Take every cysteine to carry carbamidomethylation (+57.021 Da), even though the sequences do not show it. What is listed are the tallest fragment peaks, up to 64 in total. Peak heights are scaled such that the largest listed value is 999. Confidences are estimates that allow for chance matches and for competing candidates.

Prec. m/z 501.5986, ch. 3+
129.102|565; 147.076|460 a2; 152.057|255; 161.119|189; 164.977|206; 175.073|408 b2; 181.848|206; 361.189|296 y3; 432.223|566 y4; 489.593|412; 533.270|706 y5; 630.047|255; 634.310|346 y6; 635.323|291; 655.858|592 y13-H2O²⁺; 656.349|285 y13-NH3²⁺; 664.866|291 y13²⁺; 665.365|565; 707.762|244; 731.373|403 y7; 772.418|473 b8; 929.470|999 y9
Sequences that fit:
* SSGTLKPTPTTAADR (firm)
Modifications: none | Monoisotopic mass: 1501.7736 Da | Error: +0.2 ppm | Share of listed intensity explained: 65% | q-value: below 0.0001 | From protein: Uncharacterized protein (FEAC_08730, A0A0D8FWT2) | Protein's organism: Ferrimicrobium acidiphilum | Order not shown by the fragments: G3-K6, P7-T8, A13-R15

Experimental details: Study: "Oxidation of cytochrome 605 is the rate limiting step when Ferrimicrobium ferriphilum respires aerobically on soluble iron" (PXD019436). Derived from Ferrimicrobium acidiphilum DSM 19497. Recorded for this sample: strain: DSM 19497; material: cells. The proteins were cleaved with trypsin. How were the spectra acquired? On Orbitrap Fusion, using HCD.